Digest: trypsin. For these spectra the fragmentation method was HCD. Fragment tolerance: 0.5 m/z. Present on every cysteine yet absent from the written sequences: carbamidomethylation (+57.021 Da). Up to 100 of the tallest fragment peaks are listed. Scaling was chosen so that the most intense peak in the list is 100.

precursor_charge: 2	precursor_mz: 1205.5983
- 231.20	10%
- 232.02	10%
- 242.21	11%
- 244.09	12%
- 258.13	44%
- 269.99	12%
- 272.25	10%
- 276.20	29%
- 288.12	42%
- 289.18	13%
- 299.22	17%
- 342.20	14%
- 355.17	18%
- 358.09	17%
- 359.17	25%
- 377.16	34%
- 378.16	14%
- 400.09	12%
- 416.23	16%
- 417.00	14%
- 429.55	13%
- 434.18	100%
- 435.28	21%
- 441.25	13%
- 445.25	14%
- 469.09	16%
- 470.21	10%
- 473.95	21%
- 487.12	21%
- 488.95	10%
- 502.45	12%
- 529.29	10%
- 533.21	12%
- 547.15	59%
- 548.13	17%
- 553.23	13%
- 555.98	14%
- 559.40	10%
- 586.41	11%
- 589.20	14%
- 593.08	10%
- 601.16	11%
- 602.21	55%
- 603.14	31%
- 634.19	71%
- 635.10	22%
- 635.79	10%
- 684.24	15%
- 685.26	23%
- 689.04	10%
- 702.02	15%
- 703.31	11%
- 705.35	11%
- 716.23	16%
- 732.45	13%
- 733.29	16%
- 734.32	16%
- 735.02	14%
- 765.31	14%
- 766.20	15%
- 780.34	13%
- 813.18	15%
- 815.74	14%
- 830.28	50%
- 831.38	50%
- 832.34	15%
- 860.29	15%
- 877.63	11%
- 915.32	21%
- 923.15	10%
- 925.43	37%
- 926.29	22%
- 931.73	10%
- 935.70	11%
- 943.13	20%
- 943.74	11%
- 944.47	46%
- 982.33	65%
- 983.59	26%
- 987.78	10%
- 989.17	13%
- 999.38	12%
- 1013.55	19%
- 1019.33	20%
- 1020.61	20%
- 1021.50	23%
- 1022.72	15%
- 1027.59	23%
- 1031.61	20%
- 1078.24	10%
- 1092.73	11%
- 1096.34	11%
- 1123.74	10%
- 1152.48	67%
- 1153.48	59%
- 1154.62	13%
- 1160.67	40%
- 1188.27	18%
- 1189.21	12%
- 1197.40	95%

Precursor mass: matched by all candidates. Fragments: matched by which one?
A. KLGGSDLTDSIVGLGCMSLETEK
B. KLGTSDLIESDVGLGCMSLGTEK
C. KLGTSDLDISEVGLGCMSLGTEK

C

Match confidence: 0.99
Peak assignments:
- 276.20: y2
- 377.16: y3
- 434.18: y4
- 547.15: y5
- 634.19: y6
- 765.31: y7
- 925.43: y8
- 982.33: y9
- 1152.48: y11
- 242.21: b2
- 299.22: b3
- 400.09: b4
- 487.12: b5
- 602.21: b6
- 830.28: b8
- 469.09: b5-H2O
- 813.18: b8-NH3
- 1013.55: b10-NH3
- 1197.40: prec-NH3++
- 435.28: y4 13C
- 548.13: y5 13C
- 635.10: y6 13C
- 926.29: y8 13C
- 1153.48: y11 13C